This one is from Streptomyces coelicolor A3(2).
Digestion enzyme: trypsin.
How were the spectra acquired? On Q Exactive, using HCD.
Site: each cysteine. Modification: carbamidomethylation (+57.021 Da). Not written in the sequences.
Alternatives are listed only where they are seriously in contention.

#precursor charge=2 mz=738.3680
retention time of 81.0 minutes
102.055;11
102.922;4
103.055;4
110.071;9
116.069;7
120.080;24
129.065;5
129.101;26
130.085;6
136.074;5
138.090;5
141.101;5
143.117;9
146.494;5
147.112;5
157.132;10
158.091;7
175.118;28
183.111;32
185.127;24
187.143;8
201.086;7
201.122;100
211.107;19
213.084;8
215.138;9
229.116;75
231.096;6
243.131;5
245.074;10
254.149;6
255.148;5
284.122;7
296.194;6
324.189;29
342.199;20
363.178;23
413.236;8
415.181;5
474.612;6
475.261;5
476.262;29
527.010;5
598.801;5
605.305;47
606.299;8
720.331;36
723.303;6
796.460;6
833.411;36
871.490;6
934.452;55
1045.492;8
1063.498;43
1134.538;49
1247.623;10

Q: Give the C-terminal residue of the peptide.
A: Arginine (R).

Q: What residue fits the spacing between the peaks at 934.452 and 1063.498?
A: Gap 129.046: glutamate (E), residue mass 129.043.

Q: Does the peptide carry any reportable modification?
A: No, none.

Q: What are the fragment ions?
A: y1 +R 175.118; y3 +GM 363.178; y4 +L 476.262; y5 +E 605.305; y6 +D 720.331; y7 +L 833.411; y8 +T 934.452; y9 +E 1063.498; y10 +A 1134.538; y11 +L 1247.623; b2 +EV 229.116; b3 +L 342.199; b4 +A 413.236; y1-NH3 158.091; y9-H2O 1045.492; b2-H2O 211.107; b3-H2O 324.189; a1 102.055; a2 201.122; internal LA-CO 157.132; internal LA 185.127; internal TL-CO 187.143; internal AE 201.086; internal ET-H2O 213.084; internal TL 215.138; internal ET 231.096; internal EL 243.131; internal DE 245.074; internal DELG 415.181

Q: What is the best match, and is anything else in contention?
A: {"EVLAETLDELGMR": 0.99}

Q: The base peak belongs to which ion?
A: The signal at m/z 201.122 corresponds to a2, namely the first 2 residues (EV), charge 1+, minus CO.

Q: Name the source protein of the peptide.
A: Membrane protein (SCO2900, Q9KZQ3), residues 22 to 34.

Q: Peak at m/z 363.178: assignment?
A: m/z 363.178, ion y3, the last 3 residues (GMR), charge 1+.